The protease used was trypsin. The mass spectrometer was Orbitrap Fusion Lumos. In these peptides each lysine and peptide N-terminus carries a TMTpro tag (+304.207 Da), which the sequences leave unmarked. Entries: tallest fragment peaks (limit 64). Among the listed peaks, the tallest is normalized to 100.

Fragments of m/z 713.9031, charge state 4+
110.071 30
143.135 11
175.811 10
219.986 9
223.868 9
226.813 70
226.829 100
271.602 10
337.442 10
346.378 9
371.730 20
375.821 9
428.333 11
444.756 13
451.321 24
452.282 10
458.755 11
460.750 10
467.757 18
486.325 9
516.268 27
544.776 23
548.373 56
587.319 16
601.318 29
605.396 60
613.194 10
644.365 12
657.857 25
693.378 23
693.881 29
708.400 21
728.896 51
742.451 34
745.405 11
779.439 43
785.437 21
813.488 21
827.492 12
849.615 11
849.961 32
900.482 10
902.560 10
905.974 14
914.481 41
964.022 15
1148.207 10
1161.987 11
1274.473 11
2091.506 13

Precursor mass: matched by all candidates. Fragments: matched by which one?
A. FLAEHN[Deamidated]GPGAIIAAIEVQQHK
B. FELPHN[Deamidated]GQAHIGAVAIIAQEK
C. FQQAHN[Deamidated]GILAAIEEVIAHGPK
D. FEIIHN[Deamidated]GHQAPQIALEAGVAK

C

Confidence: 99%
Fragment assignments:
mz,ion
605.396,y3
548.373,y2
728.896,b11²⁺
779.439,b4
914.481,b14²⁺
742.451,y4
849.961,b13²⁺
110.071,immonium H
693.881,b10²⁺ isotope
601.318,b8²⁺
516.268,b6²⁺
657.857,b9²⁺
451.321,y1
544.776,b7²⁺
693.378,b10²⁺
785.437,b12²⁺
708.400,b3
813.488,y5
371.730,y4²⁺
964.022,b15²⁺
905.974,b14-NH3²⁺
458.755,b5²⁺
452.282,b1